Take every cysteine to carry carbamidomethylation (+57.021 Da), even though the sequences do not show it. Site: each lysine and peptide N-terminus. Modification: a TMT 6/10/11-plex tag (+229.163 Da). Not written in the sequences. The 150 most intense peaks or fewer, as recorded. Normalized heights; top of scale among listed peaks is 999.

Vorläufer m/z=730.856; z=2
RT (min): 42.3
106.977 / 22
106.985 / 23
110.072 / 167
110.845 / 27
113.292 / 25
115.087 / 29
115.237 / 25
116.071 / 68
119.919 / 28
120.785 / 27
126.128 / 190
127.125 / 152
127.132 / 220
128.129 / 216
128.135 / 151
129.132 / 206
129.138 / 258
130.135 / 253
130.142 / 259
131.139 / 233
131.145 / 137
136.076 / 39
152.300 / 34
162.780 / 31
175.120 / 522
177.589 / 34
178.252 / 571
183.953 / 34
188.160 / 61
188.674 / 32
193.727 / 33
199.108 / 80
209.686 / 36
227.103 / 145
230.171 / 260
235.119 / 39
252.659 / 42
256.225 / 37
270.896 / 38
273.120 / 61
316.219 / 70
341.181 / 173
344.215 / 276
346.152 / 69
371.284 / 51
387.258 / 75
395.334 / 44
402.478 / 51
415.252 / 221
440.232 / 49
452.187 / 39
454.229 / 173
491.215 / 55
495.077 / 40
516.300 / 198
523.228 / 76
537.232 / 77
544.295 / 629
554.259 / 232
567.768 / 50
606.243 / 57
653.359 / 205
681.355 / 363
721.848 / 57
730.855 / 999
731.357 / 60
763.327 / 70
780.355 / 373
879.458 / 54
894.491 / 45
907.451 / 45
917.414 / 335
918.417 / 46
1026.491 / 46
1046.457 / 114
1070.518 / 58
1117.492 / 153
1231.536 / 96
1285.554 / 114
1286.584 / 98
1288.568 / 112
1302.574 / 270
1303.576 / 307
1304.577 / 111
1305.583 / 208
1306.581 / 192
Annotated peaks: y1 = 175.120 | y4 = 554.259 | y6 = 780.355 | y7 = 917.414 | y8 = 1046.457 | y9 = 1117.492 | b1 = 344.215 | b2 = 415.252 | b3 = 544.295 | b4 = 681.355 | b6 = 907.451 | b6++ = 454.229 | b7 = 1070.518 | b9 = 1286.584 | y2-NH3 = 273.120 | y4-NH3 = 537.232 | y6-NH3 = 763.327 | a1 = 316.219 | a2 = 387.258 | a3 = 516.300 | a4 = 653.359 | a6 = 879.458 | precursor-H2O++ = 721.848 | precursor++ = 730.855 | int(PE-CO) = 199.108 | int(PE) = 227.103 | int(HP) = 235.119 | int(PEYT) = 491.215 | int(PEYTD) = 606.243 | imm(H) = 110.072 | imm(Y) = 136.076 | whole tag = 230.171 | reporter = 126.128 | reporter = 127.125 | reporter = 127.132 | reporter = 128.129 | reporter = 128.135 | reporter = 129.132 | reporter = 129.138 | reporter = 130.135 | reporter = 130.142 | reporter = 131.139 | reporter = 131.145 | precursor++ isotope = 731.357 | y7 isotope = 918.417
Candidates, best first:
1. NAEHPEYTDR | 0.99
Modified residues: only the fixed ones | Molecular formula: C59[13C]4H94N17[15N]O22 | Theoretical neutral mass: 1459.6895 Da | Explained intensity: 72% | Cleavages seen: 7 of 9 | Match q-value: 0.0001 | Order taken from the database: P5-E6, T8-D9

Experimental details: Origin (species): Desulfitobacterium hafniense DCB-2. Experimental condition: strain: DCB-2; material: cells; extract: OFF-Gel peptide fraction; fraction: 01. Digestion protease: trypsin. MS instrument: Orbitrap Fusion Lumos | fragmentation: HCD.